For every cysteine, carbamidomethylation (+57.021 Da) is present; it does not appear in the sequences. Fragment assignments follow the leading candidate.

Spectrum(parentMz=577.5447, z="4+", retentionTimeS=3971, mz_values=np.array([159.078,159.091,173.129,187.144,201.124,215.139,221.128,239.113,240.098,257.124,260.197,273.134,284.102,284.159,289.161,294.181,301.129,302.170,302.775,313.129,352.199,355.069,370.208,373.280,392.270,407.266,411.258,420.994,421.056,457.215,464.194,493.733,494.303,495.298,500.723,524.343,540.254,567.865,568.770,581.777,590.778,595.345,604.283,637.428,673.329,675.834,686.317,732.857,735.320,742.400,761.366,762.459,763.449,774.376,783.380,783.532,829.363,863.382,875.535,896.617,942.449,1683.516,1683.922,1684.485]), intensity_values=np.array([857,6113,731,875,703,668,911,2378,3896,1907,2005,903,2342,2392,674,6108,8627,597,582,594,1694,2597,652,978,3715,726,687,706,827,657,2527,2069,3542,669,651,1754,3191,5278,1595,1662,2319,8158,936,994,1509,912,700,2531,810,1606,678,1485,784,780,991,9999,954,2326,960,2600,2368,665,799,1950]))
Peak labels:
b2	301.129
y5	595.345
y2	294.181
y4	494.303
b8²⁺	540.254
b12²⁺	732.857
b3	464.194
TSI-H2O internal	284.159
b7	942.449
b9²⁺	590.778
LHT internal	352.199
b9-H2O²⁺	581.777
b13²⁺	783.380
b6	829.363
b11²⁺	675.834
a2	273.134
b13-H2O²⁺	774.376
y3	407.266
TSI internal	302.170
Suggested sequence: YHYHEVLHTIGNTFTSIFK - high
Formula: C109H155N27O29
Precursor error: +0.6 ppm
Intensity explained: 40%
Bonds covered: 13 of 18
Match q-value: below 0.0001
From protein: Aspartate--tRNA ligase, cytoplasmic (AspRS, Q9XYM1)
Taxon: Drosophila melanogaster
Measured neutral mass: 2306.150 Da

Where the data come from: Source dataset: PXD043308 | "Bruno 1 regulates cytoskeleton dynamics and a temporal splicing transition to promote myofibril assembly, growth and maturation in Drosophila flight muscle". Species sampled: Drosophila melanogaster. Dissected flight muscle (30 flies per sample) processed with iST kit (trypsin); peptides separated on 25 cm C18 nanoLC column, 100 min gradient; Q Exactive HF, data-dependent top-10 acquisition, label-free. Sample conditions: material: flight muscle. The protein sample was treated with trypsin for digestion. Setup: Q Exactive HF, HCD.